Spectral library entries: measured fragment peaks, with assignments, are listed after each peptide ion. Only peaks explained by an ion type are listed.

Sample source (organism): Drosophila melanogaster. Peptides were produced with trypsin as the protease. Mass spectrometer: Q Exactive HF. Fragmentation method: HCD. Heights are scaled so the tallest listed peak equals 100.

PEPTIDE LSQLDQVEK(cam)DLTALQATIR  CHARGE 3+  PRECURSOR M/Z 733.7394
[173.129,21] (a2), [175.119,22] (y1), [183.114,9] (b2-H2O), [186.124,37] (y3-H2O 2+), [201.124,20] (b2),
[214.155,4] (int. QL-CO), [216.099,16] (int. SQ), [229.120,4] (int. LD), [242.150,9] (int. QL), [244.092,17] (int. DQ),
[288.203,8] (y2), [297.155,9] (int. EK(cam)-H2O), [311.170,24] (b3-H2O), [315.167,5] (int. EK(cam)), [329.182,18] (b3),
[357.177,21] (int. QLD), [389.252,16] (y3), [442.271,8] (b4), [460.287,43] (y4), [557.294,4] (b5),
[571.322,11] (y5-NH3), [588.346,78] (y5), [607.307,14] (b10 2+), [643.876,8] (y11 2+), [701.431,70] (y6),
[708.391,9] (y12 2+), [772.472,84] (y7), [813.451,14] (y14-NH3 2+), [821.964,5] (y14 2+), [873.515,100] (y8),
[879.475,21] (y15 2+), [927.500,4] (y16-NH3 2+), [936.017,23] (y16 2+), [986.607,29] (y9), [991.533,10] (y17-NH3 2+),
[992.026,15] (y17-NH3 2+ isotope), [1043.563,17] (y18 2+), [1101.626,43] (y10), [1213.596,18] (b10), [1286.733,13] (y11),
[1415.789,20] (y12)
Confidence: fairly confident